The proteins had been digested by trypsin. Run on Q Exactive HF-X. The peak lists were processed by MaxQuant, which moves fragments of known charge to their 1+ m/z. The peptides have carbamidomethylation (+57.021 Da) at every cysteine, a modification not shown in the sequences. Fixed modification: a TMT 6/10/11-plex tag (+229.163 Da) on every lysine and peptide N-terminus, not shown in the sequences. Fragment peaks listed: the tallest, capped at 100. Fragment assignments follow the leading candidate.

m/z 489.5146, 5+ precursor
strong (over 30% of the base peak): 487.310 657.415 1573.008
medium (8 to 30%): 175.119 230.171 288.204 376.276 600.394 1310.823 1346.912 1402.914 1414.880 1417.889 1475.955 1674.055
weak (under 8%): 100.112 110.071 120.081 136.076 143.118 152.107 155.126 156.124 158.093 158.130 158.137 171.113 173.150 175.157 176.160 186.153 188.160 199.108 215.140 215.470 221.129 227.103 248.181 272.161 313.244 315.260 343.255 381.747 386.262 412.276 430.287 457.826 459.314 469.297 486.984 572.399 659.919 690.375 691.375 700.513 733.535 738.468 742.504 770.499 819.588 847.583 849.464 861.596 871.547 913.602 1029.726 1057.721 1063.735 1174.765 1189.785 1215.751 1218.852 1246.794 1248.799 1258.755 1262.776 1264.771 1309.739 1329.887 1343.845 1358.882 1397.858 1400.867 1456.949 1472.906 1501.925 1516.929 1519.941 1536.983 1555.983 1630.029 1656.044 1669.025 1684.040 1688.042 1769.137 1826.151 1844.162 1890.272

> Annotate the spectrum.
376.276 = y1; 733.535 = y2; 861.596 = y3; 1218.852 = y4; 1346.912 = y5; 1475.955 = y6; 1573.008 = y7; 1674.055 = y8; 1844.162 = y10; 343.255 = b1; 430.287 = b2; 487.310 = b3; 600.394 = b4; 657.415 = b5; 770.499 = b6; 871.547 = b7; 1329.887 = y5-NH3; 1555.983 = y7-NH3; 1656.044 = y8-H2O; 1769.137 = y9-H2O; 1826.151 = y10-H2O; 412.276 = b2-H2O; 469.297 = b3-H2O; 315.260 = a1; 459.314 = a3; 572.399 = a4; 742.504 = a6; 143.118 = GL-CO internal; 171.113 = GL internal; 199.108 = TP internal; 215.140 = LT internal; 227.103 = PE internal; 272.161 = GLT internal; 230.171 = whole tag

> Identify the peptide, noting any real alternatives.
ISGLGLTPEQKQKK (99%)

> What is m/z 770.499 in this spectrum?
m/z 770.499: b6, the first 6 residues (ISGLGL), charge 1+.

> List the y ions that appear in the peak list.
y1, y2, y3, y4, y5, y6, y7, y8 and y10.

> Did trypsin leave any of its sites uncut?
Total missed: 2 (after K11 and K13).

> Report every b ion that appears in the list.
b1, b2, b3, b4, b5, b6 and b7.